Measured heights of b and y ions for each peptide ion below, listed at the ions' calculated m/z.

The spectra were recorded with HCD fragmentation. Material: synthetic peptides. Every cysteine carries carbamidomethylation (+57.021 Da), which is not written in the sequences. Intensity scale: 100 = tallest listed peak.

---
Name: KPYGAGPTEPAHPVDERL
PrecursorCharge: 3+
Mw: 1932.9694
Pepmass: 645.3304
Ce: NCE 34
mass_to_charge: [132.102,195.113,209.126,226.155,288.203,364.701,417.246,433.230,517.275,517.277,532.273,574.298,581.796,603.799,631.341,680.846,709.357,728.394,744.876,759.373,772.399,773.386,854.918,865.453,901.441,903.444,936.490,1033.542,1069.531,1162.585]
rel_int: [23,5,6,20,9,15,78,16,15,15,21,10,6,3,7,6,12,100,5,3,5,14,9,11,16,10,6,24,21,4]
assignment: ["y(1)","b(3)++","y(3)++","b(2)","y(2)","y(6)++","y(3)","y(7)++","y(9)++","b(5)","y(4)","b(6)","y(10)++","b(12)++","y(5)","y(12)++","y(13)++","y(6)","y(14)++","b(15)++","b(8)","y(15)++","y(16)++","y(7)","b(9)","y(17)++","y(8)","y(9)","b(11)","y(10)"]

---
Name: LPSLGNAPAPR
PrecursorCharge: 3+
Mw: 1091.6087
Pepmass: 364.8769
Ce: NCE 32
mass_to_charge: [175.119,211.144,220.634,256.153,272.172,298.176,343.209,411.260,440.262,468.282,511.299,582.325,682.363]
rel_int: [21,5,23,4,32,2,30,5,100,5,4,12,2]
assignment: ["y(1)","b(2)","y(4)++","y(5)++","y(2)","b(3)","y(3)","b(4)","y(4)","b(5)","y(5)","b(6)","y(7)"]

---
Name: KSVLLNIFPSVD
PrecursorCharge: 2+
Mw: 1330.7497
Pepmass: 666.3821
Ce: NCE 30
mass_to_charge: [134.045,233.113,417.198,541.371,564.266,655.414,768.498,915.566,1099.651]
rel_int: [28,35,100,33,55,23,57,92,25]
assignment: ["y(1)","y(2)","y(4)","b(5)","y(5)","b(6)","b(7)","b(8)","b(10)"]

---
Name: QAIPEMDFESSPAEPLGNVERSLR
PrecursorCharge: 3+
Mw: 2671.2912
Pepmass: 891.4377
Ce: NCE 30
mass_to_charge: [175.119,200.103,313.187,375.235,465.759,539.282,570.828,635.349,670.323,719.394,762.910,806.426,870.947,944.482,1001.995,1067.515,1132.037,1140.648,1180.563]
rel_int: [14,4,10,3,4,4,37,5,4,51,34,93,62,94,100,66,24,6,57]
assignment: ["y(1)","b(2)","b(3)","y(3)","y(8)++","b(5)","y(10)++","y(11)++","b(6)","y(13)++","y(14)++","y(15)++","y(16)++","y(17)++","y(18)++","y(19)++","y(20)++","y(10)","y(21)++"]

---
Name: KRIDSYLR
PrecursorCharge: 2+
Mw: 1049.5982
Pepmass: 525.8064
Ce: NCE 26
mass_to_charge: [175.119,285.203,461.759,513.314,538.298,763.410,766.409,876.494]
rel_int: [100,9,39,89,90,8,39,76]
assignment: ["y(1)","b(2)","y(7)++","b(4)","y(4)","b(6)","y(6)","b(7)"]

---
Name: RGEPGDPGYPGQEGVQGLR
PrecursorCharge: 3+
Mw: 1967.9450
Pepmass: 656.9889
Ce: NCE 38
mass_to_charge: [175.119,288.203,343.172,345.224,355.167,473.283,497.247,520.778,612.274,629.373,758.416,766.348,929.411,943.496,1040.548]
rel_int: [27,4,16,12,4,12,8,7,100,30,18,43,15,31,39]
assignment: ["y(1)","y(2)","b(3)","y(3)","b(7)++","y(4)","b(5)","y(10)++","b(6)","y(6)","y(7)","b(8)","b(9)","y(9)","y(10)"]

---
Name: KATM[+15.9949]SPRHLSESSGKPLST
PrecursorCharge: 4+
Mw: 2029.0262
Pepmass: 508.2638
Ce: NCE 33
mass_to_charge: [120.066,200.139,207.098,224.615,301.187,309.161,320.182,345.195,346.855,375.866,388.711,394.708,414.882,417.234,418.880,447.891,448.222,463.237,476.902,495.909,519.779,538.607,545.329,563.295,570.958,577.289,602.351,608.653,610.972,627.817,634.651,637.663,671.333,689.383,714.849,743.359,748.397,776.415,791.913,807.407,855.933,905.457,992.490]
rel_int: [100,6,45,1,3,6,3,5,9,44,5,6,2,69,40,26,21,91,2,2,41,4,6,39,9,1,42,17,6,42,6,8,14,35,4,19,3,33,2,13,2,6,3]
assignment: ["y(1)","b(2)","y(2)","b(4)++","b(3)","b(8)+++","y(3)","y(7)++","b(9)+++","b(10)+++","y(8)++","b(7)++","y(12)+++","y(4)","b(11)+++","b(12)+++","b(4)","b(8)++","b(13)+++","b(14)+++","b(9)++","b(15)+++","y(5)","b(10)++","b(16)+++","y(16)+++","y(6)","b(17)+++","y(17)+++","b(11)++","y(18)+++","b(18)+++","b(12)++","y(7)","b(13)++","b(14)++","y(14)++","y(8)","y(15)++","b(15)++","b(16)++","y(9)","y(10)"]

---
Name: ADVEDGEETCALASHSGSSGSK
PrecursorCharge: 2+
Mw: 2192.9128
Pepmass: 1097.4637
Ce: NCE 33
mass_to_charge: [147.113,187.071,234.145,286.140,291.166,378.198,415.182,465.230,522.252,530.209,587.231,609.284,675.309,716.273,739.831,746.343,832.863,833.375,845.316,890.376,904.412,954.897,1004.432,1017.496,1088.533,1248.564,1349.611,1478.654,1607.697,1664.718,1779.745]
rel_int: [4,30,11,34,14,20,11,11,32,10,4,81,9,17,5,56,16,96,6,5,100,11,10,52,46,43,41,26,5,15,4]
assignment: ["y(1)","b(2)","y(2)","b(3)","y(3)","y(4)","b(4)","y(5)","y(6)","b(5)","b(6)","y(7)","y(14)++","b(7)","y(15)++","y(8)","y(17)++","y(9)","b(8)","y(18)++","y(10)","y(19)++","y(20)++","y(11)","y(12)","y(13)","y(14)","y(15)","y(16)","y(17)","y(18)"]

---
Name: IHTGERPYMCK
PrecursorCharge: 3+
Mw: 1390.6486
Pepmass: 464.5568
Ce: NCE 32
mass_to_charge: [147.113,251.150,307.143,438.184,520.736,571.260,639.790,698.300]
rel_int: [48,56,24,7,23,100,20,12]
assignment: ["y(1)","b(2)","y(2)","y(3)","y(8)++","y(9)++","y(10)++","y(5)"]

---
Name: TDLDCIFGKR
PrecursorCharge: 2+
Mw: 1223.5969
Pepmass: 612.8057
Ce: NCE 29
mass_to_charge: [175.119,217.082,303.214,330.166,360.235,390.713,445.193,448.226,504.768,507.304,562.282,605.224,620.388,718.308,780.419,865.376,895.445,1008.530,1123.556]
rel_int: [31,71,5,14,37,22,22,19,87,72,33,10,35,5,66,1,100,40,7]
assignment: ["y(1)","b(2)","y(2)","b(3)","y(3)","y(6)++","b(4)","y(7)++","y(8)++","y(4)","y(9)++","b(5)","y(5)","b(6)","y(6)","b(7)","y(7)","y(8)","y(9)"]

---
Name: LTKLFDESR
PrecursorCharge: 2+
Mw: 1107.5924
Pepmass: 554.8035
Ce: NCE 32
mass_to_charge: [175.119,215.139,262.151,327.148,343.234,383.690,391.194,447.738,456.318,498.261,506.221,603.386,653.289,718.413,766.373,847.456,894.468,995.516]
rel_int: [8,16,35,1,14,1,34,63,22,30,25,2,100,2,99,1,31,8]
assignment: ["y(1)","b(2)","y(2)","y(5)++","b(3)","y(6)++","y(3)","y(7)++","b(4)","y(8)++","y(4)","b(5)","y(5)","b(6)","y(6)","b(7)","y(7)","y(8)"]

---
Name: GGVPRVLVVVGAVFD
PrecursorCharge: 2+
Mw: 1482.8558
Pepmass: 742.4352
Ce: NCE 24
mass_to_charge: [134.045,281.113,380.182,488.819,508.240,517.329,552.848,602.382,607.309,675.916,679.425,706.377,778.493,877.562,976.630,1104.689,1203.757]
rel_int: [9,53,10,13,11,56,100,48,13,19,8,9,9,23,16,36,38]
assignment: ["y(1)","y(2)","y(3)","b(10)++","y(5)","b(11)++","b(12)++","b(13)++","y(6)","b(14)++","b(7)","y(7)","b(8)","b(9)","b(10)","b(12)","b(13)"]

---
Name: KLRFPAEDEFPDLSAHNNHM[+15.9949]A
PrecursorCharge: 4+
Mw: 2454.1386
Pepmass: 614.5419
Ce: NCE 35
mass_to_charge: [237.090,242.186,273.182,321.708,357.227,370.151,398.287,405.669,408.181,421.748,449.185,457.203,479.261,488.192,505.727,543.783,545.356,549.279,563.241,602.235,611.767,617.317,685.301,694.673,713.446,723.357,739.294,779.899,810.331,842.488,897.363,957.515,1010.447,1041.506,1086.558,1125.474,1222.527,1233.626]
rel_int: [47,5,6,10,31,22,12,10,22,38,15,3,77,9,26,75,13,4,16,19,100,56,18,4,19,28,23,4,12,17,15,20,3,3,26,4,9,9]
assignment: ["y(2)","b(2)","b(4)++","b(5)++","b(6)++","y(6)++","b(3)","y(7)++","y(11)+++","b(7)++","y(8)++","y(12)+++","b(8)++","y(4)","y(9)++","b(9)++","b(4)","b(14)+++","y(10)++","y(5)","y(11)++","b(10)++","y(12)++","b(18)+++","b(6)","b(12)++","y(6)","b(13)++","y(7)","b(7)","y(8)","b(8)","y(9)","b(18)++","b(9)","y(10)","y(11)","b(10)"]

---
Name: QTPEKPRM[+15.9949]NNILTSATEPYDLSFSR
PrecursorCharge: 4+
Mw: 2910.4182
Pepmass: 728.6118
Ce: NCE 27
mass_to_charge: [175.119,230.114,262.151,409.219,444.217,492.743,492.750,496.251,584.304,600.309,606.793,609.336,643.323,663.335,719.877,724.362,770.401,813.917,849.436,850.430,887.426,899.959,964.473,964.481,984.479,984.493,1113.521,1214.569]
rel_int: [4,9,3,6,2,80,80,25,7,2,2,16,3,7,16,36,7,4,10,18,23,12,33,33,100,100,6,4]
assignment: ["y(1)","b(2)","y(2)","y(3)","y(7)++","y(8)++","b(8)++","y(4)","b(5)","b(16)+++","b(10)++","y(5)","b(17)+++","b(11)++","b(12)++","y(6)","b(13)++","b(14)++","b(15)++","y(15)++","y(7)","b(16)++","y(17)++","b(17)++","y(8)","b(8)","y(9)","y(10)"]